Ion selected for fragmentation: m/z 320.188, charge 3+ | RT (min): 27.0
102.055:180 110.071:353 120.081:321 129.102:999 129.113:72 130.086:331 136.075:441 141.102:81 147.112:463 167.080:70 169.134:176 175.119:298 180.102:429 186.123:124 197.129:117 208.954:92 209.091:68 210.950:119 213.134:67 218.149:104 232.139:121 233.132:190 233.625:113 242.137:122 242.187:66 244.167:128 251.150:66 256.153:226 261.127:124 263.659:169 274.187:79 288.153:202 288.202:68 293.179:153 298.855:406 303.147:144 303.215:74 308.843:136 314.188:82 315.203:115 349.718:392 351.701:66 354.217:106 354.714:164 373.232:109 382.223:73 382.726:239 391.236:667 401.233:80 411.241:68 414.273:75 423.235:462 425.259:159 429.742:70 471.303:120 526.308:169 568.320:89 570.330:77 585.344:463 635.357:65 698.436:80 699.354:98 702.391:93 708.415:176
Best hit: IM[+15.9949]LNRPAK
ID confidence: 0.70
Other candidates: IM[+15.9949]INRPAK (confidence 0.30)
The sequence fits with Ile and with Leu.
Peak labels (top candidate): y1-H2O = 129.10; y7-CH4SO++ = 391.24; y1 = 147.11; y5 = 585.34; y7++ = 423.24; prec-CH4SO+++ = 298.86; y6++ = 349.72; y1-NH3 = 130.09; a2 = 233.13; y5++ = 293.18; b2 = 261.13; y4 = 471.30; b2-CH4SO = 197.13; y3 = 315.20; y2 = 218.15; y5-NH3 = 568.32; prec-H2O+++ = 314.19; y6 = 698.44; imm. R = 129.11

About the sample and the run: The sample material stems from Cricetulus griseus. The digest was prepared with trypsin. The peptide ions were fragmented by HCD; the mass spectrometer was Orbitrap Eclipse.